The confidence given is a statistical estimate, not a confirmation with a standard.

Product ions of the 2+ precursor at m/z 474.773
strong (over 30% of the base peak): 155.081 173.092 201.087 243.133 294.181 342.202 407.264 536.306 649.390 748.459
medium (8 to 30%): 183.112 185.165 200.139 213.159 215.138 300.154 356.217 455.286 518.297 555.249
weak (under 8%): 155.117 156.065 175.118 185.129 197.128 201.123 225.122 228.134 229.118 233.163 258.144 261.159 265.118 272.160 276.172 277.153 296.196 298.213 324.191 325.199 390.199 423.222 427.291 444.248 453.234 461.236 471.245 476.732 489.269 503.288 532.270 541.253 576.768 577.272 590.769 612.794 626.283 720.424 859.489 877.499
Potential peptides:
1. AEVIELFK (very strong, 99%)
Mods: none
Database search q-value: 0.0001
Taxon: Pseudomonas aeruginosa
Observed mass: 947.531 Da
Identified fragments: y2 = 294.181 | y3 = 407.264 | y4 = 536.306 | y5 = 649.390 | y5++ = 325.199 | y6 = 748.459 | y7 = 877.499 | b2 = 201.087 | b3 = 300.154 | y2-H2O = 276.172 | y2-NH3 = 277.153 | y4-H2O = 518.297 | y7-H2O = 859.489 | a2 = 173.092 | a3 = 272.160 | internal-VI-CO = 185.165 | internal-EV-CO = 201.123 | internal-VI = 213.159 | internal-IE-CO = 215.138 | internal-IE-H2O = 225.122 | internal-EV = 229.118 | internal-LF-CO = 233.163 | internal-IE = 243.133 | internal-LF = 261.159 | internal-EVI-H2O = 324.191 | internal-EVI = 342.202 | internal-IEL = 356.217 | internal-ELF = 390.199 | internal-VIEL = 455.286 | internal-EVIE = 471.245 | internal-IELF = 503.288

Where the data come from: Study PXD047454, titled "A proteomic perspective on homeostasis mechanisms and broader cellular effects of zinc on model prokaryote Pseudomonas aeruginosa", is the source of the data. Taxon: Pseudomonas aeruginosa PAO1. Recorded for this sample: material: cells; medium: M9 minimal medium; time: 16 h (mid-log phase). Protein cleavage by trypsin. MS/MS acquired on Q Exactive.